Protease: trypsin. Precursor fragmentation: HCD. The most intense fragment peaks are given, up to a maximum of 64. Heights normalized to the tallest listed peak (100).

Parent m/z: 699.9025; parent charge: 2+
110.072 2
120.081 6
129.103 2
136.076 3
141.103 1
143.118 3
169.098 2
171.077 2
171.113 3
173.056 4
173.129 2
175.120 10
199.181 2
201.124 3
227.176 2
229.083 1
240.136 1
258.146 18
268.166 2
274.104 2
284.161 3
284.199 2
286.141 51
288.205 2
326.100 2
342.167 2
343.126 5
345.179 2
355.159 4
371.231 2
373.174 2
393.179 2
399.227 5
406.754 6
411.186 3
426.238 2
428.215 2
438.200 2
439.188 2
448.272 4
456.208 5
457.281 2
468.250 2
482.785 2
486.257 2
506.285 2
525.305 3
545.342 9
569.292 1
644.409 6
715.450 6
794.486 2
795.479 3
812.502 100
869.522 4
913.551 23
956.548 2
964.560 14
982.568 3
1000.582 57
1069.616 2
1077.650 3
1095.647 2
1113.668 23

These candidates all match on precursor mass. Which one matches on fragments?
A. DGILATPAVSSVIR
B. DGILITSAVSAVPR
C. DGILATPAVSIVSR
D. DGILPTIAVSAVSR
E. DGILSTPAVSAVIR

It's E: DGILSTPAVSAVIR.

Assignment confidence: 99%
Fragment assignments:
- 141.103: internal PA-CO
- 143.118: internal GI-CO
- 169.098: internal PA
- 171.113: internal GI
- 173.056: b2
- 173.129: internal LS-CO
- 175.120: y1
- 199.181: internal IL-CO
- 201.124: internal LS
- 227.176: internal IL
- 258.146: a3
- 268.166: internal PAV
- 284.199: internal GIL
- 286.141: b3
- 288.205: y2
- 371.231: a4
- 399.227: b4
- 406.754: y8²⁺
- 426.238: internal PAVSA
- 448.272: y9-H2O²⁺
- 457.281: y9²⁺
- 468.250: b5-H2O
- 486.257: b5
- 525.305: internal PAVSAV
- 545.342: y5
- 569.292: b6-H2O
- 644.409: y6
- 715.450: y7
- 794.486: y8-H2O
- 795.479: y8-NH3
- 812.502: y8
- 913.551: y9
- 982.568: y10-H2O
- 1000.582: y10
- 1095.647: y11-H2O
- 1113.668: y11